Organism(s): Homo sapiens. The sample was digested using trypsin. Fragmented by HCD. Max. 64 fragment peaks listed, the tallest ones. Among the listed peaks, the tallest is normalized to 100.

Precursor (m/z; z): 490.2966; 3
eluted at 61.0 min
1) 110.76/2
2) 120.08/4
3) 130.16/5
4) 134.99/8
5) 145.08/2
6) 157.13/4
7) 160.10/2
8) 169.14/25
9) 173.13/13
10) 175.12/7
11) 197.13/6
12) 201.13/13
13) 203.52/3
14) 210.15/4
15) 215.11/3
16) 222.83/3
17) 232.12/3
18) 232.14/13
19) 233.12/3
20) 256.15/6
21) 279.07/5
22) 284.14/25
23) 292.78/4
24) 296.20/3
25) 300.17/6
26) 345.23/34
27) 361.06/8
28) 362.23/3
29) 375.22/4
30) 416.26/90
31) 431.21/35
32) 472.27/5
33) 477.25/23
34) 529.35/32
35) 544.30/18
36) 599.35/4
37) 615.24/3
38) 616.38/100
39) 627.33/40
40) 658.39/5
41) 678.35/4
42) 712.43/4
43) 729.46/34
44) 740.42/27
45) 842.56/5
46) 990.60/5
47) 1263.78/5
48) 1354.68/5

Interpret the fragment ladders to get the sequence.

From precursor m/z 490.2966 and charge 3+, the neutral mass comes to 1467.868 Da.

The y series goes from the C-terminus, and its starting value is water plus a proton (19.018):
y1 175.12: +156.10 = R
y2 232.14: +57.02 = G
y3 345.23: +113.09 = L/I
y4 416.26: +71.03 = A
y5 529.35: +113.09 = L/I
y6 616.38: +87.03 = S
y7 729.46: +113.08 = L/I
y8 842.56: +113.10 = L/I
Remainder from the last y ion to MH+: 626.32 = a gap of unknown composition

b series, read from the N-terminus, starting from a proton (1.007):
b2 197.13: +196.12 = a gap that fits P + V (order open)
b? 627.33: +430.20 = a gap of unknown composition
b? 740.42: +113.09 = L/I

Partial sequence: [196.12][430.20]LLSLALGR. L = Leu or Ile.

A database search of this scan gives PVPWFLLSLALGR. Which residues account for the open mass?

Gap 196.12 -> PV (196.121)
Gap 430.20 -> PWF (430.200)
Total: 1467.860 Da calculated, 1467.868 Da from the precursor.

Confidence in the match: very high
Identified fragments:
175.12	y1
232.14	y2
345.23	y3
416.26	y4
529.35	y5
616.38	y6
729.46	y7
842.56	y8
197.13	b2
627.33	b5
740.42	b6
215.11	y2-NH3
169.14	a2
712.43	a6
173.13	int LS-CO
201.13	int LS
256.15	int PW-CO
284.14	int PW
431.21	int PWF
544.30	int PWFL
120.08	immonium F